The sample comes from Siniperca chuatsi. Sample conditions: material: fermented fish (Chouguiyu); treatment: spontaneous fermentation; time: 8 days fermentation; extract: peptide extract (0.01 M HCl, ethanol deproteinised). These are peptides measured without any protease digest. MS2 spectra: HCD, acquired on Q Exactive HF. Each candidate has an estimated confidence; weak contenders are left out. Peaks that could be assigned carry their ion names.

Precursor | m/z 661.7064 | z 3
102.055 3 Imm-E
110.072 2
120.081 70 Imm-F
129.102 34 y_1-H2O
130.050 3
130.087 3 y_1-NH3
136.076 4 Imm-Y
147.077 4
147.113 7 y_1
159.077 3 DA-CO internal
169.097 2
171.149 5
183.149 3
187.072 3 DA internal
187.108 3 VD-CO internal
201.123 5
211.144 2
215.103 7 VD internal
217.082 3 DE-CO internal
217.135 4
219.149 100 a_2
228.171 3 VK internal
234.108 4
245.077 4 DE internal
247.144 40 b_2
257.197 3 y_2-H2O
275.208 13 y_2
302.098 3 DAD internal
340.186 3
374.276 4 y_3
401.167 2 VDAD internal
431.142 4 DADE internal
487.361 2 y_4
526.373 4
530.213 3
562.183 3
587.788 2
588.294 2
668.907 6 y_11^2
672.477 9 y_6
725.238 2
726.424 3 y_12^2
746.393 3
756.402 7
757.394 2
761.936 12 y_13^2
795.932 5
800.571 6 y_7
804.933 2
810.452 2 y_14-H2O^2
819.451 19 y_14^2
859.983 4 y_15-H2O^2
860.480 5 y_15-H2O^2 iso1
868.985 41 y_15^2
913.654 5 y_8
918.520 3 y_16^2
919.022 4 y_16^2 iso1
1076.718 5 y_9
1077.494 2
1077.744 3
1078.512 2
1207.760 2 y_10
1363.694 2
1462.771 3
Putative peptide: FVVDADEMYLKGKLVKK
ID confidence: almost certain
Formula: C92H151N21O25S | Calculated mass: 1982.0911 Da | Precursor mass error: +3.2 ppm | Explained intensity: 84%